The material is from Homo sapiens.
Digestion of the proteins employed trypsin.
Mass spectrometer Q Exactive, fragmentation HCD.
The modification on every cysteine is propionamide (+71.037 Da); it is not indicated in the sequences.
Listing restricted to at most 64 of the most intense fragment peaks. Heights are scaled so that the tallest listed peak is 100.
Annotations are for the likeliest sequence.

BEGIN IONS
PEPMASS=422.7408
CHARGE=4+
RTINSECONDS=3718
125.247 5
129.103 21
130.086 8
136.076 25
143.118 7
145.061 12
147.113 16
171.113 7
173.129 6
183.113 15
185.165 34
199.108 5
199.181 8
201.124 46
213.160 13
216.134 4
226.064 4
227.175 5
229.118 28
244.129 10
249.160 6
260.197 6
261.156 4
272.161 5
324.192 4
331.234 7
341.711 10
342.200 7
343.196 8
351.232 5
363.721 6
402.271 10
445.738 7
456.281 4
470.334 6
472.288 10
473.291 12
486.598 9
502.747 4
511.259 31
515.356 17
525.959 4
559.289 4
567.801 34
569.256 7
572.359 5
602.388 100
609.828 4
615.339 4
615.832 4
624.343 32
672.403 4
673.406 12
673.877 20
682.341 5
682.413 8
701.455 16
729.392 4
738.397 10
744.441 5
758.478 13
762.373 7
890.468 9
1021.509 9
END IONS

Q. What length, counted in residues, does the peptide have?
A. 14 residues.

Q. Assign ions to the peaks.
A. 147.113: y1 +K, 261.156: y2 +N, 762.373: y6, 890.468: y7 +K, 445.738: y7^2+, 1021.509: y8 +M, 511.259: y8^2+, 567.801: y9^2+ +L, 624.343: y10^2+ +L, 673.877: y11^2+ +V, 738.397: y12^2+ +E, 213.160: b2 +IV, 342.200: b3 +E, 129.103: y1-18, 130.086: y1-17, 244.129: y2-17, 502.747: y8-17^2+, 559.289: y9-17^2+, 615.339: y10-18^2+, 615.832: y10-17^2+, 729.392: y12-18^2+, 324.192: b3-18, 185.165: a2

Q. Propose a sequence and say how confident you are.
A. {"IVEVLLMKDRETNK": "99%"}

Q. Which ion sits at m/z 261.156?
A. Assignment for m/z 261.156: y2, i.e. the last 2 residues (NK), charge 1+.

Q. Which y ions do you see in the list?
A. y1, y2, y6, y7, y8, y9, y10, y11 and y12.

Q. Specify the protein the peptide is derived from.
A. RNA-binding motif protein, X chromosome (RBMX, P38159), residues 34 to 47; number of other genes with the same peptide: 1.

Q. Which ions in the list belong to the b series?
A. b2 and b3.